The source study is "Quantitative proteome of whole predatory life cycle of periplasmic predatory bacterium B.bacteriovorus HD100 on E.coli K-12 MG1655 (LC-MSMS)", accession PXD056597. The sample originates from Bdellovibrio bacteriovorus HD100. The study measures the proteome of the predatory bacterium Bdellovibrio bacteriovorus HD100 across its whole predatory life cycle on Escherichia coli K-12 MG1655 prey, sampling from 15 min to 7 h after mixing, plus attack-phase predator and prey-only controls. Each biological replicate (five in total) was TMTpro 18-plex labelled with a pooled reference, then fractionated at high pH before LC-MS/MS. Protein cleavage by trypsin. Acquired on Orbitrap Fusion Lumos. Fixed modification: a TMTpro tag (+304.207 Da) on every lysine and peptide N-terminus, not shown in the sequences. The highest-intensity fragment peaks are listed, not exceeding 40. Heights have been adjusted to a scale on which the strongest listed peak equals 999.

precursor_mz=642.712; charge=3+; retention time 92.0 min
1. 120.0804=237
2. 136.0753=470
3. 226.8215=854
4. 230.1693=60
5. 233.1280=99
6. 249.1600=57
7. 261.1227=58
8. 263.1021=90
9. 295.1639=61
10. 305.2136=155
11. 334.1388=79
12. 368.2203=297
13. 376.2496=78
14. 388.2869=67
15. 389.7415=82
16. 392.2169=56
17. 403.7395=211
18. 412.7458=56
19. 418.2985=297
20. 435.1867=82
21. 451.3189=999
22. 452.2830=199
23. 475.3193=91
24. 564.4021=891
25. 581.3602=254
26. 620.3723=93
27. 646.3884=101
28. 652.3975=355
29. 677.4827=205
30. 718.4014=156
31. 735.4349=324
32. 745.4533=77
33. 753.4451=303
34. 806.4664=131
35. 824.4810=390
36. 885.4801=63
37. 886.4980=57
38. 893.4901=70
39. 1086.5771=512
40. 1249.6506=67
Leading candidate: LYATAFDYLLK, probability 0.99
Mods: only the fixed ones | Monoisotopic mass: 1925.1159 Da | Intensity explained: 66% | Bonds covered: 9 of 10 | Source protein: Regulator of cysteine desulfurase activity (sufE, Q6MLP6) | Residues: 131-141 | Species: Bdellovibrio bacteriovorus | Residues the ladder does not order: F6-D7
Fragment assignments: F immonium = 120.0804 | Y immonium = 136.0753 | int. FD = 263.1021 | tag ion = 305.2136 | int. AFD = 334.1388 | b1 = 418.2985 | int. TAFD = 435.1867 | y1 = 451.3189 | y2 = 564.4021 | b2 = 581.3602 | b3 = 652.3975 | y3 = 677.4827 | b4-H2O = 735.4349 | b4 = 753.4451 | b5-H2O = 806.4664 | b5 = 824.4810 | b7 = 1086.5771 | b8 = 1249.6506